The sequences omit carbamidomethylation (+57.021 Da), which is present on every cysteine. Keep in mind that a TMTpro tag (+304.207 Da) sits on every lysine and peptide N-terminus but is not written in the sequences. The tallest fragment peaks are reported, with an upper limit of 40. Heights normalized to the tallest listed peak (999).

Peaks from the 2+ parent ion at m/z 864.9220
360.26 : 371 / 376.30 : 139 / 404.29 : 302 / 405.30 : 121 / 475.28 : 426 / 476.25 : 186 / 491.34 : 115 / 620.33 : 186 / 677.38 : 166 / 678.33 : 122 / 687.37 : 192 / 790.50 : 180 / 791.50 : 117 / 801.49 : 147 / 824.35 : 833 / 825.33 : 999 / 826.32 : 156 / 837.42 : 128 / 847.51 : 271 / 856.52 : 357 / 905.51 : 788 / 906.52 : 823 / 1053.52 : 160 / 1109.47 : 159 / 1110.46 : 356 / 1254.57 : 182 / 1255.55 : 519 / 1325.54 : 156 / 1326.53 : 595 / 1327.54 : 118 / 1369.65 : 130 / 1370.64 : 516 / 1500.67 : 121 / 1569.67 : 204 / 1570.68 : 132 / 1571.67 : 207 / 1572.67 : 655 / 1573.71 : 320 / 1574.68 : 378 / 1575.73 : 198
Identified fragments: 360.26 -> y3 +NAR, 475.28 -> y4 +D, 824.35 -> y7 +FSD, 1109.47 -> y10 +GLD, 1325.54 -> y12 +SE, 404.29 -> b1 +V, 491.34 -> b2 +S, 620.33 -> b3 +E, 790.50 -> b5 +GL, 905.51 -> b6 +D, 1254.57 -> b9 +FSD, 1369.65 -> b10 +D, 376.30 -> a1, 677.38 -> b4 or y6, 476.25 -> y4+i, 791.50 -> b5+i
Proposed peptide: VSEGLDFSDDNAR - 99%
Precursor error: +0.4 ppm; Cleavages seen: 7 of 12; From protein: Fanconi anemia group J protein (BRIP1, Q9BX63); Residues: 765-777; Species: Homo sapiens; Observed mass: 1727.829 Da

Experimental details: Origin (species): Homo sapiens. Sample conditions: strain: HEK293; material: streptavidin pulldown of cell lysate; extract: biotinylated proteins (BASU proximity labelling, streptavidin enrichment); mixed conditions: ZIKV sfRNA-BoxB or control RNA motif, Zika virus or mock infection. Proteins were digested with trypsin. Setup: Q Exactive HF, CID. MS2 resolution: low (0.5 m/z tolerance).